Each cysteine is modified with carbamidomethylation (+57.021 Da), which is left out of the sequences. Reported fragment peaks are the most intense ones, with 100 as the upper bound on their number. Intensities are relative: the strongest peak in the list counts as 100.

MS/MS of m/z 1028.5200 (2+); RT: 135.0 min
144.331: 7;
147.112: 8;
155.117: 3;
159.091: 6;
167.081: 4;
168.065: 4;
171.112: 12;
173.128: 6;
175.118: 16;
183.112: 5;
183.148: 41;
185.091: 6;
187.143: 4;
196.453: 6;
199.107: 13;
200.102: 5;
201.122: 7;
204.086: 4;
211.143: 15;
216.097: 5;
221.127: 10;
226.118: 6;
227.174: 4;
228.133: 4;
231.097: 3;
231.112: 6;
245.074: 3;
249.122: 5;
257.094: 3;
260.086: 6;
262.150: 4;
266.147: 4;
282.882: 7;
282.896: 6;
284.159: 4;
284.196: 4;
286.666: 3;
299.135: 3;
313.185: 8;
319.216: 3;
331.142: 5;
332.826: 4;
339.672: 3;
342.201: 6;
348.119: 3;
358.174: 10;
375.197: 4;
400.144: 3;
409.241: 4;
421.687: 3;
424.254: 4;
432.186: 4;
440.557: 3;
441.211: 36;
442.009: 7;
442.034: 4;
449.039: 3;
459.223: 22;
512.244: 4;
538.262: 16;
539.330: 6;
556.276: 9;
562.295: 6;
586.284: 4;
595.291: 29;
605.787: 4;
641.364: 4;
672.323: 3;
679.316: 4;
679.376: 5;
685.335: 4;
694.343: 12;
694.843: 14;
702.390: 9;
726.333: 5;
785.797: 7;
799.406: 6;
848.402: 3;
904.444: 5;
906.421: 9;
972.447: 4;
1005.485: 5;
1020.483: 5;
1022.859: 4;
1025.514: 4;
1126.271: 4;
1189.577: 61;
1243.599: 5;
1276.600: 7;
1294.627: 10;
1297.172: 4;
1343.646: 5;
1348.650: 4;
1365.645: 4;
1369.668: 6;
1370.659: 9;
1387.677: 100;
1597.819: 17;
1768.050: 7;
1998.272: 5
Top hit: [Gln->pyro-Glu]-QVFTPLPTPSVNTENSVSR - 0.99
Formula: C90H142N24O31
Calculated monoisotopic mass: 2055.0273 Da
Bond coverage: 10 of 18
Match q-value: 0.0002
Protein's organism: Sparus aurata
Neutral mass: 2055.025 Da
Stretches of unproven order: Q1-F3, P7-T8, P9-S10, N12-E14, N15-V17
Peaks accounted for:
y13: 1387.677
y11: 1189.577
internal PL-CO: 183.148
b4-H2O: 441.211
y11++: 595.291
b4: 459.223
y15: 1597.819
b5-H2O: 538.262
y1: 175.118
internal PL: 211.143
y13++ 13C: 694.843
internal TP: 199.107
y13++: 694.343
internal TP-CO: 171.112
b3: 358.174
internal FT-CO: 221.127
y13-NH3: 1370.659
y8: 906.421
b5: 556.276
y13-H2O: 1369.668
internal PS: 185.091
internal FT-H2O: 231.112
y5: 562.295
y15++: 799.406
internal FT: 249.122
y9: 1005.485
internal NT: 216.097
a2: 183.112
y2: 262.150
internal PSV-H2O: 266.147
internal PS-H2O: 167.081
internal PSV: 284.159
y13-H2O++: 685.335
y11-H2O++: 586.284
internal TPLP: 409.241
internal TE: 231.097

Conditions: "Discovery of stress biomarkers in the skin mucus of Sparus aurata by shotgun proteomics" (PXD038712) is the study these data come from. Sample species: Sparus aurata. Sample details: material: skin mucus; treatment: hypoxia. The enzyme used for digestion was trypsin. Analysis was carried out on Q Exactive.